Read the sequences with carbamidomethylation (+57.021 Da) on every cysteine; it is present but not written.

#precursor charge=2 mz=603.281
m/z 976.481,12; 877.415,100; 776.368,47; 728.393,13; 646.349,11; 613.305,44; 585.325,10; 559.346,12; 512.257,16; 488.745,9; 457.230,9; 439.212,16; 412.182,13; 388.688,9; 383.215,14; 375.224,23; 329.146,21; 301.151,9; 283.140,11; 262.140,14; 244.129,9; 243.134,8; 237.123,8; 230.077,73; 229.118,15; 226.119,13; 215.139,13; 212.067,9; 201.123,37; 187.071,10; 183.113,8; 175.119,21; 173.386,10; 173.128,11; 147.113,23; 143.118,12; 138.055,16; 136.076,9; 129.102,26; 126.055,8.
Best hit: (carb)-DAVTYTEHAR (prob. 75%)
Interpreted peaks: y1 +R 175.119 | y3 +HA 383.215 | y4 +E 512.257 | y5 +T 613.305 | y6 +Y 776.368 | y6++ 388.688 | y7 +T 877.415 | y7++ 439.212 | y8 +V 976.481 | y8++ 488.745 | b2 +(carb)-DA 230.077 | b3 +V 329.146 | b2-H2O 212.067 | b4-H2O 412.182 | a3 301.151 | internal VT-CO 173.128 | internal VT-H2O 183.113 | internal VT 201.123 | Imm-Y 136.076

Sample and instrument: Conditions of this sample: organism: human gut microbiota; material: fecal microbes (stool). enzyme=trypsin. Peptides were fragmented with HCD and the spectra were recorded on Orbitrap Fusion.